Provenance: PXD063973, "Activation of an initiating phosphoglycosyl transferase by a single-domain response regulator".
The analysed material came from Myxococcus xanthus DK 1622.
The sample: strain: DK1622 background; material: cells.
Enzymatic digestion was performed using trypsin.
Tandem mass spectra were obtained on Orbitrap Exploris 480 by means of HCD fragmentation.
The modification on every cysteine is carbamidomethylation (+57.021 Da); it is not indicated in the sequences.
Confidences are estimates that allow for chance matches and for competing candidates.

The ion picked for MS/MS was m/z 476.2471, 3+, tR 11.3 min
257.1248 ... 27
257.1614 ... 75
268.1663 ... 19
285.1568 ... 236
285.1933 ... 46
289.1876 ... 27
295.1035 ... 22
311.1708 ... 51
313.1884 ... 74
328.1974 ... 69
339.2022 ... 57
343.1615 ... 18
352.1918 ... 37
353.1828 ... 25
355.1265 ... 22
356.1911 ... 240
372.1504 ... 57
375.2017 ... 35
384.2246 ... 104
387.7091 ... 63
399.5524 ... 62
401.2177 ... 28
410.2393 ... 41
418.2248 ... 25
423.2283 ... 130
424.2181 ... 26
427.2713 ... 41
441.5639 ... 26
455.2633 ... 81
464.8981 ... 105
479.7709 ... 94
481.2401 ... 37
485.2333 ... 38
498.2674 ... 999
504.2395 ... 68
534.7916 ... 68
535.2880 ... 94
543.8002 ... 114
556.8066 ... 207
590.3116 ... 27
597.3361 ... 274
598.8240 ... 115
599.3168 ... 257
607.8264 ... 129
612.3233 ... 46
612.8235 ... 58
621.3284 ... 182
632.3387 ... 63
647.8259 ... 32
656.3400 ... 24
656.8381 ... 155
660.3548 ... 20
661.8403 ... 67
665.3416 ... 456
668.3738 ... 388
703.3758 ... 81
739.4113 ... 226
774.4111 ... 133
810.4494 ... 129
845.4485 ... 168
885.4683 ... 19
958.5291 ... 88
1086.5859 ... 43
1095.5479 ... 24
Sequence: NAEARPQLEEAAK - strong, 90%
Formula: C59H99N19O22 | Mass error: -1.2 ppm | Share of listed intensity explained: 11% | Bonds covered: 7 of 12 | From protein: MJ0042 family finger-like domain/tetratricopeptide repeat protein (MXAN_1942, Q1DAZ3) | Position in protein: 1255-1267 | Neutral mass: 1425.719 Da
Marked peaks:
| m/z | ion |
|---|---|
| 289.1876 | y3 |
| 418.2248 | y4 |
| 660.3548 | y6 |
| 885.4683 | y8 |
| 556.8066 | y10^2 |
| 621.3284 | y11^2 |
| 656.8381 | y12^2 |
| 612.3233 | y11-H2O^2 |
| 612.8235 | y11-H2O^2 M+1 |
Probably co-isolated: AAAAAVPPER (2+, m/z 476.76): b4 285.1568, b5 356.1911, y3 401.2177, b6 455.2633, y4 498.2674, y5 597.3361, y6 668.3738, y7 739.4113, y8 810.4494